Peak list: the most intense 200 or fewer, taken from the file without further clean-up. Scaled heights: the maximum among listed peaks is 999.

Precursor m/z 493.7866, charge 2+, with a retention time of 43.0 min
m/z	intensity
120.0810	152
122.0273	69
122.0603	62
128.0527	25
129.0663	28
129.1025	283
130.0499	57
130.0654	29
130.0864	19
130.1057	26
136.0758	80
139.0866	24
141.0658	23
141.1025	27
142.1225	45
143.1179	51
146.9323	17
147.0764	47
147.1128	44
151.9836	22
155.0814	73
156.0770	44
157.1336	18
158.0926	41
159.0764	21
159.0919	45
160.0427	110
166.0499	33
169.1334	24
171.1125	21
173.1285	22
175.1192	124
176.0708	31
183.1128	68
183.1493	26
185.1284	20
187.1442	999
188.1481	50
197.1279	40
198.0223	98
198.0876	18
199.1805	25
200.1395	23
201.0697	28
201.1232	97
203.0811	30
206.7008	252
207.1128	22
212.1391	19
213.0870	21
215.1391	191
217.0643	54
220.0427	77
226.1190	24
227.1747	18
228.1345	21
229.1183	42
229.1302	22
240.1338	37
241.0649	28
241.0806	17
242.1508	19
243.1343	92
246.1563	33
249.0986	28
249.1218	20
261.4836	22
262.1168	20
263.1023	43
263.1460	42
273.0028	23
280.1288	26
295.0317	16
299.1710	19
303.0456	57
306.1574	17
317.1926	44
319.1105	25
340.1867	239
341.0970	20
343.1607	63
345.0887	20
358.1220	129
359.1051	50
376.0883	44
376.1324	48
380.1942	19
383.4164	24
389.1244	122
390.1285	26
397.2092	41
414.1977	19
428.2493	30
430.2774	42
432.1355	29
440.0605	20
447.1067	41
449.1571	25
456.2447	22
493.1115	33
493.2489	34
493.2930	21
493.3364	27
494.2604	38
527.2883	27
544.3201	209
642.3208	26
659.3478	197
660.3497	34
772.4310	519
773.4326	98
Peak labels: 175.1192 is y1 +R, 246.1563 is y2 +A, 317.1926 is y3 +A, 430.2774 is y4 +L, 544.3201 is y5 +N, 659.3478 is y6 +D, 772.4310 is y7 +L, 215.1391 is b2 +TI, 158.0926 is y1-17, 229.1302 is y2-17, 527.2883 is y5-17, 642.3208 is y6-17, 197.1279 is b2-18, 187.1442 is a2, 299.1710 is int. NLA, 343.1607 is int. LDN, 414.1977 is int. DNLA, 456.2447 is int. ILDN, 188.1481 is a2 13C, 660.3497 is y6 13C, 773.4326 is y7 13C
First choice: TILDNLAAR (secure, 99%)
Elemental formula: C42H75N13O14
Theoretical neutral mass: 985.5556 Da
Precursor error: +3.0 ppm
Share of listed intensity explained: 40%
Bonds covered: 7 of 8
Protein: Pro-glucagon (GCG, P01275)
Protein's organism: Homo sapiens
Neutral mass: 985.559 Da

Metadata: Organism(s): Homo sapiens. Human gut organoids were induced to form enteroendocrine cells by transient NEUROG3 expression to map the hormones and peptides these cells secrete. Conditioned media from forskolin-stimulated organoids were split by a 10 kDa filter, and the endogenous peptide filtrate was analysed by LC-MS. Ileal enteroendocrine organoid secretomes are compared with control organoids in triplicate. Sample details: material: organoid conditioned medium; treatment: forskolin; dose: 10 µM; time: 24 h secretion after 5 days differentiation; extract: 10 kDa filtrate, endogenous peptides. The protease here was trypsin. Measured on Q Exactive HF (HCD).